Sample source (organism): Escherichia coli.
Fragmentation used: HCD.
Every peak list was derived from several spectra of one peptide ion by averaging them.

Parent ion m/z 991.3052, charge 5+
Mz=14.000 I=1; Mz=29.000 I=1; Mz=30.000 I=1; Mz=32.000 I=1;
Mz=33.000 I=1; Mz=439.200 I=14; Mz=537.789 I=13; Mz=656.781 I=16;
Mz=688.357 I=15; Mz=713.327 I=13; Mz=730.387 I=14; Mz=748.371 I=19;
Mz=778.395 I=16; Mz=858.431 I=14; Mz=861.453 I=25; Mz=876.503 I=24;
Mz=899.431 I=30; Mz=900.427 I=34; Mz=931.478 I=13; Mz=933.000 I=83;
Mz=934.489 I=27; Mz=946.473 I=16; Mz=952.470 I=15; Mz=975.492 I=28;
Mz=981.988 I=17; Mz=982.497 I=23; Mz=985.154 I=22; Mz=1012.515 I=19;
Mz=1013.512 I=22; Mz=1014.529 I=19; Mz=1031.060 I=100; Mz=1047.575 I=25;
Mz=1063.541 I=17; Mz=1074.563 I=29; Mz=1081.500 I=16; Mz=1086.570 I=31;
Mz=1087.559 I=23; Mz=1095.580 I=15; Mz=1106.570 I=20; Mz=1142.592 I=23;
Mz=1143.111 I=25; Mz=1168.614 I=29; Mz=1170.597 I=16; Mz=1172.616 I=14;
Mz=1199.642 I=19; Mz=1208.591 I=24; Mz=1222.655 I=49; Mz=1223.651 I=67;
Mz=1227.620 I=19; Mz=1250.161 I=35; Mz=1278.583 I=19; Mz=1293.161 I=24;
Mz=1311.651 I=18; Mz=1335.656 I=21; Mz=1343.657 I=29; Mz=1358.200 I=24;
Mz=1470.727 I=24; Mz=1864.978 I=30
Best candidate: GGHPVNSVLNVTQAEQTFVFDNVYFQPVPALLC(cam)EFSAPVKLEYK
Confidence: 90%
Elemental formula: C229H343N55O66S
Fragment assignments:
Mz=14.000 I=1 assignment=?; Mz=29.000 I=1 assignment=?; Mz=30.000 I=1 assignment=?; Mz=32.000 I=1 assignment=?;
Mz=33.000 I=1 assignment=?; Mz=439.200 I=14 assignment=int(YFQ); Mz=537.789 I=13 assignment=b11++; Mz=656.781 I=16 assignment=?;
Mz=688.357 I=15 assignment=?; Mz=713.327 I=13 assignment=?; Mz=730.387 I=14 assignment=y19+++; Mz=748.371 I=19 assignment=b8;
Mz=778.395 I=16 assignment=?; Mz=858.431 I=14 assignment=b17-NH3++; Mz=861.453 I=25 assignment=b9; Mz=876.503 I=24 assignment=y7;
Mz=899.431 I=30 assignment=?; Mz=900.427 I=34 assignment=?; Mz=931.478 I=13 assignment=b18-H2O++; Mz=933.000 I=83 assignment=y16++;
Mz=934.489 I=27 assignment=?; Mz=946.473 I=16 assignment=?; Mz=952.470 I=15 assignment=?; Mz=975.492 I=28 assignment=b10;
Mz=981.988 I=17 assignment=?; Mz=982.497 I=23 assignment=y17++; Mz=985.154 I=22 assignment=?; Mz=1012.515 I=19 assignment=?;
Mz=1013.512 I=22 assignment=?; Mz=1014.529 I=19 assignment=?; Mz=1031.060 I=100 assignment=y18++; Mz=1047.575 I=25 assignment=?;
Mz=1063.541 I=17 assignment=b20++; Mz=1074.563 I=29 assignment=b11; Mz=1081.500 I=16 assignment=?; Mz=1086.570 I=31 assignment=y19-NH3++;
Mz=1087.559 I=23 assignment=?; Mz=1095.580 I=15 assignment=?; Mz=1106.570 I=20 assignment=?; Mz=1142.592 I=23 assignment=?;
Mz=1143.111 I=25 assignment=?; Mz=1168.614 I=29 assignment=y20++; Mz=1170.597 I=16 assignment=?; Mz=1172.616 I=14 assignment=?;
Mz=1199.642 I=19 assignment=?; Mz=1208.591 I=24 assignment=?; Mz=1222.655 I=49 assignment=?; Mz=1223.651 I=67 assignment=?;
Mz=1227.620 I=19 assignment=b23++; Mz=1250.161 I=35 assignment=y21++; Mz=1278.583 I=19 assignment=?; Mz=1293.161 I=24 assignment=?;
Mz=1311.651 I=18 assignment=?; Mz=1335.656 I=21 assignment=?; Mz=1343.657 I=29 assignment=?; Mz=1358.200 I=24 assignment=?;
Mz=1470.727 I=24 assignment=y12; Mz=1864.978 I=30 assignment=y16